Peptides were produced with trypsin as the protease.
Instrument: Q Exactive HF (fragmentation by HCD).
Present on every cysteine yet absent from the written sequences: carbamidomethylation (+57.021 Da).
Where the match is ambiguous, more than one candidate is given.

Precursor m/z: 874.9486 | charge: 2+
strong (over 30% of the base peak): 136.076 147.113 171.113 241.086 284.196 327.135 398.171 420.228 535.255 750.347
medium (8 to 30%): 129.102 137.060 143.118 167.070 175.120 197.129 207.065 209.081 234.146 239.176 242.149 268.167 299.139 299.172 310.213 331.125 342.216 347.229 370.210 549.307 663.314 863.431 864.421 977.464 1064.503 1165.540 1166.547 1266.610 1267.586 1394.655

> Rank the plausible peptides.
LGLAGATTSNISQDCLK (0.99)

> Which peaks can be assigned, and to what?
129.102 -> y1-H2O; 143.118 -> a2; 147.113 -> y1; 171.113 -> b2; 242.149 -> internal-GLA; 284.196 -> b3; 299.172 -> internal-GLAG; 331.125 -> internal-SQD; 420.228 -> y3; 535.255 -> y4; 663.314 -> y5; 750.347 -> y6; 863.431 -> y7; 977.464 -> y8; 1064.503 -> y9; 1165.540 -> y10; 1166.547 -> y10+i; 1266.610 -> y11; 1394.655 -> y13